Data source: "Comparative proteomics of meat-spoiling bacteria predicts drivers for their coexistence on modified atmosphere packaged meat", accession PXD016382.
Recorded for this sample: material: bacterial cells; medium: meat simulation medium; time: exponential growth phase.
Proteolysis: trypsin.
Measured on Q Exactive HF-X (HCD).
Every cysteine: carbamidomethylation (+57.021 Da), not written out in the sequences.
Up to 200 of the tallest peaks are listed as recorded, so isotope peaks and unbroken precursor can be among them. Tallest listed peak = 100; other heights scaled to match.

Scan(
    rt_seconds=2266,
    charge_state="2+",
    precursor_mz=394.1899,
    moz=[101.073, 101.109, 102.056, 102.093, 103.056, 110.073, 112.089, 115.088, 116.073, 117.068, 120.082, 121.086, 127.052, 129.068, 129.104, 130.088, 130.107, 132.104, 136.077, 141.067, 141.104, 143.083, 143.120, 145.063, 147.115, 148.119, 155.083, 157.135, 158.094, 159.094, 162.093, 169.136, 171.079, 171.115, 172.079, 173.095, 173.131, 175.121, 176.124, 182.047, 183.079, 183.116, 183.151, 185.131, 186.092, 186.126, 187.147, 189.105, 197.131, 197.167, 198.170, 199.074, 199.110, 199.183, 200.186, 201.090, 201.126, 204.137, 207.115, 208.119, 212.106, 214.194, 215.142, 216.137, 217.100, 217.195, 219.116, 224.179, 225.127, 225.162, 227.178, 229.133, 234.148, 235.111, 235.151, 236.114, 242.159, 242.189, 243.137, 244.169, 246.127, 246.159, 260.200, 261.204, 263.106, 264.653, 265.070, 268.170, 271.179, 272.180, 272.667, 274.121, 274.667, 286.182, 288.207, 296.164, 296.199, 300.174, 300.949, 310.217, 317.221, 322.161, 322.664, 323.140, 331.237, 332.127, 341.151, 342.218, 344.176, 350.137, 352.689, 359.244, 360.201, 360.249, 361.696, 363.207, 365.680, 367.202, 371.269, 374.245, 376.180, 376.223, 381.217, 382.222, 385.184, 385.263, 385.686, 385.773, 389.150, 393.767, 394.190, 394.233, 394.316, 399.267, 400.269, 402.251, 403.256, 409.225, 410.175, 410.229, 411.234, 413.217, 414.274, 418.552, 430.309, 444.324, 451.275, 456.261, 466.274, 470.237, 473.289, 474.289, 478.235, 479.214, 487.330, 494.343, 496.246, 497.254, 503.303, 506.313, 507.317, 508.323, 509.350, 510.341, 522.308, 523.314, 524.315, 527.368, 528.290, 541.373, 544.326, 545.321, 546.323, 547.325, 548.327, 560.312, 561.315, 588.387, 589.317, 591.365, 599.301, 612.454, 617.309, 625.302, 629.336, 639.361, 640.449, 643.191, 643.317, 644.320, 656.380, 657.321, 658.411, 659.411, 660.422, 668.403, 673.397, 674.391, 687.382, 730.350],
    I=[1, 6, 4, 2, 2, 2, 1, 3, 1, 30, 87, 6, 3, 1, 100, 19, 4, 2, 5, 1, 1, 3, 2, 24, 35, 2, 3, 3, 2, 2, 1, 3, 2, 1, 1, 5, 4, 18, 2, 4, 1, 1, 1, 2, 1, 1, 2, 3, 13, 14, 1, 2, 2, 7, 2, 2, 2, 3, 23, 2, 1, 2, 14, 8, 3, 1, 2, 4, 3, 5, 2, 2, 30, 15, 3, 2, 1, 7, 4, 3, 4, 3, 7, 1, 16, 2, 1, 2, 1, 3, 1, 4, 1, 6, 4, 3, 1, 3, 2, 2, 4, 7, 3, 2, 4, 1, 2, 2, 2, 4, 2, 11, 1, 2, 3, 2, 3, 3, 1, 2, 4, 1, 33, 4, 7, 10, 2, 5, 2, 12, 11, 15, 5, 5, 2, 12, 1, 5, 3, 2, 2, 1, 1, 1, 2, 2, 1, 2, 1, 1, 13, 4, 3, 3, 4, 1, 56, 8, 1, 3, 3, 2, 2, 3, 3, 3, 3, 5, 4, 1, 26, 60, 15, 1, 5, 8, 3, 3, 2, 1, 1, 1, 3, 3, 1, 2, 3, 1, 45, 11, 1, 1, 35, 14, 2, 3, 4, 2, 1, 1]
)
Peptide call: GSFDFSK (99%)
Modified residues: none | Chemical formula: C36H50N8O12 | Calculated mass: 786.3548 Da | Mass error: +13.2 ppm | Share of listed intensity explained: 45% | Cleavages seen: 6 of 6 | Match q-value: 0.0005 | Organism: Carnobacterium maltaromaticum | Precursor neutral mass: 786.365 Da
Peak annotations: 129.10 (y1-H2O+); 120.08 (imm. F); 496.25 (y4+); 643.32 (y5+); 147.12 (y1+); 381.22 (y3+); 234.15 (y2+); 117.07 (a2+); 145.06 (b2+); 130.09 (y1-NH3+); 394.19 (p++); 644.32 (y5+ isotope); 216.14 (y2-H2O+); 497.25 (y4+ isotope); 322.16 (y5++); 385.18 (p-H2O++); 121.09 (imm. F isotope); 101.11 (imm. K); 274.12 (b3-H2O+); 350.14 (internal-SFD); 382.22 (y3+ isotope); 130.11 (y1-H2O+ isotope); 478.24 (y4-H2O+); 127.05 (b2-H2O+); 625.30 (y5-H2O+); 322.66 (y5++ isotope); 410.18 (internal-FDF); 365.68 (y6++); 479.21 (y4-NH3+); 235.15 (y2+ isotope); 389.15 (b4-H2O+); 363.21 (y3-H2O+); 385.69 (p-H2O++ isotope); 148.12 (y1+ isotope); 730.35 (y6+); 332.13 (internal-SFD-H2O)